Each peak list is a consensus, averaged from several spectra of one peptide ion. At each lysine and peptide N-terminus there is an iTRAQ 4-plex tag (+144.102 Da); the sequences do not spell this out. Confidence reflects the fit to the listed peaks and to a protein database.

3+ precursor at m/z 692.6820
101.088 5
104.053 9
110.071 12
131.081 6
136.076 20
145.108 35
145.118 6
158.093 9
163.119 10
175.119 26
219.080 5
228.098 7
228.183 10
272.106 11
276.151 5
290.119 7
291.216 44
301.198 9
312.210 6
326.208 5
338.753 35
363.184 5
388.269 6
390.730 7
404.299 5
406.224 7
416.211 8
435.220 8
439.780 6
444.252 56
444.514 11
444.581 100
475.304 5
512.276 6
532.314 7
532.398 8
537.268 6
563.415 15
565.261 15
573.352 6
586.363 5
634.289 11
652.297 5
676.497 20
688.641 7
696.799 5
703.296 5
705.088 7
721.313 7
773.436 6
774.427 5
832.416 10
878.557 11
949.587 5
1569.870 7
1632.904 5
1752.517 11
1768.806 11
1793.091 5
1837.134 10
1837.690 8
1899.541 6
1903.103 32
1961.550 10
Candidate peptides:
- MSAMSSASDN(+0.98)ASDLKK, probability 0.99
Monoisotopic mass: 2075.0240 Da
Bond coverage: 9 of 15
Species: Arabidopsis thaliana
Order not fixed by the main ion series: A3-M4, S6-N10, S12-D13
Matched peaks:
101.088 5 ?
104.053 9 Imm-M
110.071 12 ?
131.081 6 ?
136.076 20 ?
145.108 35 tag ion
145.118 6 ?
158.093 9 ?
163.119 10 ?
175.119 26 ?
219.080 5 ?
228.098 7 ?
228.183 10 ?
272.106 11 internal SAM-H2O
276.151 5 b1
290.119 7 internal SAM
291.216 44 y1
301.198 9 ?
312.210 6 ?
326.208 5 ?
338.753 35 y3^2+
363.184 5 b2
388.269 6 ?
390.730 7 ?
404.299 5 ?
406.224 7 a3
416.211 8 b3-H2O
435.220 8 ?
439.780 6 y5^2+
444.252 56 ?
444.514 11 ?
444.581 100 ?
475.304 5 y6^2+
512.276 6 ?
532.314 7 ?
532.398 8 ?
537.268 6 a4
563.415 15 y2
565.261 15 b4
573.352 6 ?
586.363 5 ?
634.289 11 b5-H2O
652.297 5 b5
676.497 20 y3
688.641 7 ?
696.799 5 ?
703.296 5 ?
705.088 7 ?
721.313 7 b6-H2O
773.436 6 ?
774.427 5 ?
832.416 10 ?
878.557 11 y5
949.587 5 y6
1569.870 7 ?
1632.904 5 ?
1752.517 11 ?
1768.806 11 b15-NH3
1793.091 5 ?
1837.134 10 ?
1837.690 8 ?
1899.541 6 ?
1903.103 32 ?
1961.550 10 ?

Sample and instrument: organism=Arabidopsis thaliana. Ions fragmented via HCD.